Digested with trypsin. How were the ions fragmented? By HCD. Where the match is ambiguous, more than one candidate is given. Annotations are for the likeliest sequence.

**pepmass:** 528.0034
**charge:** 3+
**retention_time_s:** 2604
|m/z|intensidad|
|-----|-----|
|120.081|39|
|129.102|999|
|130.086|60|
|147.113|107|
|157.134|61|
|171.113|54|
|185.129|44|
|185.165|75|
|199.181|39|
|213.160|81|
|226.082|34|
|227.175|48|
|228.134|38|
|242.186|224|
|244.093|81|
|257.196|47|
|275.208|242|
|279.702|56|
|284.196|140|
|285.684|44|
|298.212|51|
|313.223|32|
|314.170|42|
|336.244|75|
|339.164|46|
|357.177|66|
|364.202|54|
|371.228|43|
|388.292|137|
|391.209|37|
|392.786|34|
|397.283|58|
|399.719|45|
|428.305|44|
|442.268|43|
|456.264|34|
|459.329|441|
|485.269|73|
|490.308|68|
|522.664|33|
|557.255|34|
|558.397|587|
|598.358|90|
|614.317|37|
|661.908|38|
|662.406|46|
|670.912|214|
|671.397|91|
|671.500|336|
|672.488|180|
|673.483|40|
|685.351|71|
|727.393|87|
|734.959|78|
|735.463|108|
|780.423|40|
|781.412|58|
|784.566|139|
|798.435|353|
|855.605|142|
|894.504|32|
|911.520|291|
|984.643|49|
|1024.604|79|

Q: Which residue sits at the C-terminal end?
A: That is lysine (K).

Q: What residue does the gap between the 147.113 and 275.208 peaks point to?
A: Gap of 128.095 observed, consistent with residue mass 128.095 for lysine (K).

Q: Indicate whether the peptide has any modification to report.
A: None.

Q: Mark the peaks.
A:
ion	m/z
y1 +K	147.113
y2 +K	275.208
y3 +L	388.292
y4 +A	459.329
y5 +V	558.397
y5++	279.702
y6++ +L	336.244
y7 +L	784.566
y7++	392.786
y8 +A	855.605
y8++	428.305
y9 +E	984.643
y12++ +ENL	670.912
y13++ +K	734.959
y13+++	490.308
b2 +LK	242.186
b3 +E	371.228
b4 +N	485.269
b5 +L	598.358
b6 +E	727.393
b6++	364.202
b7 +A	798.435
b7++	399.719
b8 +L	911.520
b8++	456.264
b9 +L	1024.604
y1-H2O	129.102
y1-NH3	130.086
y2-H2O	257.196
y12-H2O++	661.908
b7-H2O	780.423
b7-NH3	781.412
b7-NH3++	391.209
internal-AL-CO	157.134
internal-VA	171.113
internal-AL	185.129
internal-LV-CO	185.165
internal-LL-CO	199.181
internal-LV	213.160
internal-EN-H2O	226.082
internal-LL	227.175
internal-NL	228.134
internal-EN	244.093
internal-LVA	284.196
internal-ALL	298.212
internal-ALK	313.223
internal-LEA	314.170
internal-ENL-H2O	339.164
internal-ENL	357.177
internal-ALLV	397.283
y12-H2O++ iso1	662.406
y13++ iso1	735.463

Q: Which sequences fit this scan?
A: LKENLEALLVALKK
Certainty: 99%